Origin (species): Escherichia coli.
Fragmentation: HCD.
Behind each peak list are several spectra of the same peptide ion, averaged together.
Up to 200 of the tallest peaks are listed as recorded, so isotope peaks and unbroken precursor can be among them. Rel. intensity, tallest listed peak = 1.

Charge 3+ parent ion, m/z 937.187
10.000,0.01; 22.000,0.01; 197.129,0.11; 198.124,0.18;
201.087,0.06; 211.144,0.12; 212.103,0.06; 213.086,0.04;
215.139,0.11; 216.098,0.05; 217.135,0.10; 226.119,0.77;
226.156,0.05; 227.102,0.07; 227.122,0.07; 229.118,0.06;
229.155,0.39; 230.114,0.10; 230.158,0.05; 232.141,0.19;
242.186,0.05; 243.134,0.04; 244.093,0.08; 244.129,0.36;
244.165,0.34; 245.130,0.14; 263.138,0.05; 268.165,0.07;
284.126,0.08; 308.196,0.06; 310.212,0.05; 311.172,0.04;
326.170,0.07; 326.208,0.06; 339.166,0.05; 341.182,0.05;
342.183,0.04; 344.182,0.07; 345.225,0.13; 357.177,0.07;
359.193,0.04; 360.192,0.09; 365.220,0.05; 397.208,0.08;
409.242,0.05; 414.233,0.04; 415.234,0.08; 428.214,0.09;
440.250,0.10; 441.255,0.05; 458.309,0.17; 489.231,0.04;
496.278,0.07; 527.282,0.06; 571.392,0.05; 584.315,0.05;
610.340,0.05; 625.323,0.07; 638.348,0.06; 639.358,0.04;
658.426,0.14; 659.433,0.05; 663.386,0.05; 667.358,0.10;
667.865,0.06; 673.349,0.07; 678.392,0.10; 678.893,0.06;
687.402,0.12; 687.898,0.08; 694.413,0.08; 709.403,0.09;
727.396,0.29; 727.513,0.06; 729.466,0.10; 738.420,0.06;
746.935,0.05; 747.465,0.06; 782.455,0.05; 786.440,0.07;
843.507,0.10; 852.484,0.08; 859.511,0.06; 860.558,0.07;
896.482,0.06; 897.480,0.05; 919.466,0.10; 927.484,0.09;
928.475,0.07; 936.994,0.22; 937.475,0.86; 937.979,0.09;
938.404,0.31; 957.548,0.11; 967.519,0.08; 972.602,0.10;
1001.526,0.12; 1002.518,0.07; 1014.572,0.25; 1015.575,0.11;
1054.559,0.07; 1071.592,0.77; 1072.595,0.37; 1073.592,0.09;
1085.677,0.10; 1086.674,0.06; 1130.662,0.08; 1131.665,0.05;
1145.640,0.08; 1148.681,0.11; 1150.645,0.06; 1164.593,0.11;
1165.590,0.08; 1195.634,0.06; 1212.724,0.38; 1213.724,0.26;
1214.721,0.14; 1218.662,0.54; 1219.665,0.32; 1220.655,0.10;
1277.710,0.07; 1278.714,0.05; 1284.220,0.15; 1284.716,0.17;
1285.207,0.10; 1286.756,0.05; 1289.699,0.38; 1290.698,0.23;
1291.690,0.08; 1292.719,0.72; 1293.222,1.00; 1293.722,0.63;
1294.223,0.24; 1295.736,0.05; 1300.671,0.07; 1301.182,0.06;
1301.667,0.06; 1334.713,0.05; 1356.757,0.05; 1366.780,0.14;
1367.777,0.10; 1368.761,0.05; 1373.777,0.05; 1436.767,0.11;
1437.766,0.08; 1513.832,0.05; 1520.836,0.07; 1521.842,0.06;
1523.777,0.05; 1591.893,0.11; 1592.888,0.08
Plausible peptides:
1) PQPLARPVILSNSFAFGGNNASILLGR (very strong, 99%)
Modifications: none
Elemental formula: C127H205N37O35
Calculated mass: 2808.5399 Da
Explained intensity: 51%
Stretches of unproven order: P3-R6, P7-V8, S11-N12, G26-R27
Fragment annotation: [(232.141, "y2 +GR"), (345.225, "y3 +L"), (458.309, "y4 +L"), (571.392, "y5 +I"), (658.426, "y6 +S"), (729.466, "y7 +A"), (843.507, "y8 +N"), (957.548, "y9 +N"), (1014.572, "y10 +G"), (1071.592, "y11 +G"), (1218.662, "y12 +F"), (1289.699, "y13 +A"), (1436.767, "y14 +F"), (1523.777, "y15 +S"), (1292.719, "y25++"), (1356.757, "y26++ +Q"), (226.119, "b2 +PQ"), (663.386, "b6"), (859.511, "b8 +PV"), (972.602, "b9 +I"), (1085.677, "b10 +L"), (1286.756, "b12 +SN"), (1373.777, "b13 +S"), (687.402, "b13++"), (1591.893, "b15 +FA"), (1054.559, "y11-NH3"), (967.519, "y19-NH3++"), (1284.220, "y25-NH3++"), (678.392, "b13-H2O++"), (198.124, "a2"), (197.129, "int. PV"), (211.144, "int. PL"), (310.212, "int. PVI"), (227.122, "b2 M+1"), (659.433, "y6 M+1"), (678.893, "b13-H2O++ M+1"), (687.898, "b13++ M+1"), (1015.575, "y10 M+1"), (1072.595, "y11 M+1"), (1073.592, "y11 M+2"), (1086.674, "b10 M+1"), (1219.665, "y12 M+1"), (1220.655, "y12 M+2"), (1284.716, "y25-NH3++ M+1"), (1285.207, "y25-NH3++ M+2"), (1290.698, "y13 M+1"), (1291.690, "y13 M+2"), (1293.222, "y25++ M+1"), (1293.722, "y25++ M+2"), (1294.223, "y25++ M+3"), (1437.766, "y14 M+1"), (1592.888, "b15 M+1")]